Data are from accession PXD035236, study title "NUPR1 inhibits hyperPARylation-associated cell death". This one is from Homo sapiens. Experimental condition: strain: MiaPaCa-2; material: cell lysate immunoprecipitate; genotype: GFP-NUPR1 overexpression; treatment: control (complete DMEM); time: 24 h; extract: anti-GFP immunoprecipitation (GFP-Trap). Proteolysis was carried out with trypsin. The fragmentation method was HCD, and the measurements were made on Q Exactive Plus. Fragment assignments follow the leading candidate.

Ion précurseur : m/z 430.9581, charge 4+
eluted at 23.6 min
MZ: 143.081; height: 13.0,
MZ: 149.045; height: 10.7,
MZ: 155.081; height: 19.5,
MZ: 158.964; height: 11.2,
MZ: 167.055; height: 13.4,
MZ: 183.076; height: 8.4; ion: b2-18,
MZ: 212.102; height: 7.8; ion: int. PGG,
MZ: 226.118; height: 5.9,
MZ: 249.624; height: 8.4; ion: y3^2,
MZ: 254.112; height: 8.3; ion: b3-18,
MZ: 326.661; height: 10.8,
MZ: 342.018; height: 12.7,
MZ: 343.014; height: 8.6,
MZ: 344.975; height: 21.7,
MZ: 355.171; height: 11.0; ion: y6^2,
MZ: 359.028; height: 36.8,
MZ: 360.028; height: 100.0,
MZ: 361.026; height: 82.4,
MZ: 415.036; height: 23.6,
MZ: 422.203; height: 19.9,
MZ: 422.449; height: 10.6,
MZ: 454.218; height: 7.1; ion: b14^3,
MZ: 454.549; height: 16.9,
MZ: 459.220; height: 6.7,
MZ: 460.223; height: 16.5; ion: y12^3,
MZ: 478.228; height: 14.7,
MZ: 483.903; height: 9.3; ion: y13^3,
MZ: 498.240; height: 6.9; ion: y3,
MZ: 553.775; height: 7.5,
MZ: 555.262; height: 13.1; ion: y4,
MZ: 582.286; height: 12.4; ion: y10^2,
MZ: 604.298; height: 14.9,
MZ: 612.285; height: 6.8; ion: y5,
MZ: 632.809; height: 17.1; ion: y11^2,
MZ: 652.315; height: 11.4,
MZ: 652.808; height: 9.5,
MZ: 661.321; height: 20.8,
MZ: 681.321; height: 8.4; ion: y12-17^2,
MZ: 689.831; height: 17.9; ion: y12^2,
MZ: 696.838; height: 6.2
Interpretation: EAAANTNRPSPGGHE[+57.0215]R (speculative); alternatively EAAANTNRPSPGGH[+57.0215]ER (speculative); alternatively E[+57.0215]AAANTNRPSPGGHER (speculative); alternatively [+57.0215]-EAAANTNRPSPGGHER (speculative)
Observed mass: 1719.803 Da